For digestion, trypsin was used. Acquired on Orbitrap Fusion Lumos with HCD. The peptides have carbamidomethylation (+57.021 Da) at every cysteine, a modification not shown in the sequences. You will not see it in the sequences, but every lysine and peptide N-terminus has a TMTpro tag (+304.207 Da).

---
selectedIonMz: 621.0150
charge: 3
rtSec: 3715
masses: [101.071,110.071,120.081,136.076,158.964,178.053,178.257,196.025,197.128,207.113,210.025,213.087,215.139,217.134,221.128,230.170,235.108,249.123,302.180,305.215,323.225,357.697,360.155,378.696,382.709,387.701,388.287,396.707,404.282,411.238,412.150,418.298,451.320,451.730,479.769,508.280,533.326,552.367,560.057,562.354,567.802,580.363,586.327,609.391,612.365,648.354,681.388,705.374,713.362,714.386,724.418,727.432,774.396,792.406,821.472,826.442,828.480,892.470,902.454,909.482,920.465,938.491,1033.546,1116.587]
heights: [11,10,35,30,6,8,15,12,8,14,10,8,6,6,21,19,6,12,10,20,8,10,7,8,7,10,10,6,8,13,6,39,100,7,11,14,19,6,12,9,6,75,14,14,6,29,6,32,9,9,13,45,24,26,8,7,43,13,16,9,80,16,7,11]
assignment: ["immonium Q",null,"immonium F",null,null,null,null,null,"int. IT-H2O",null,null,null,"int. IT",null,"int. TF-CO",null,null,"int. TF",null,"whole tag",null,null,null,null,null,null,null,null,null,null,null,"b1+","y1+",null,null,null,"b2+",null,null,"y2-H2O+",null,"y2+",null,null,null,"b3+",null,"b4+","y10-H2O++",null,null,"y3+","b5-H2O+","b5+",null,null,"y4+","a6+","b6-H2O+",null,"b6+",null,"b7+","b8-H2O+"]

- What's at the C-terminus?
  Lysine (K).

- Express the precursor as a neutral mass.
  That works out to 1860.023 Da: (m/z − 1.00728) × 3.

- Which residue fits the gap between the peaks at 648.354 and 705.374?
  For a gap of 57.020, the match is glycine (G), with residue mass 57.021.

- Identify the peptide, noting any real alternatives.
  LN(deam)DGSQITFEK
Estimated probability: 0.99

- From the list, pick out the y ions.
  y1, y2, y3 and y4.

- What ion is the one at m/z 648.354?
  That's b3+ at m/z 648.354, in other words the first 3 residues (LND), charge 1+.

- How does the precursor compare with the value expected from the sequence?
  m/z (calc) = 621.0115; error = +5.7 ppm.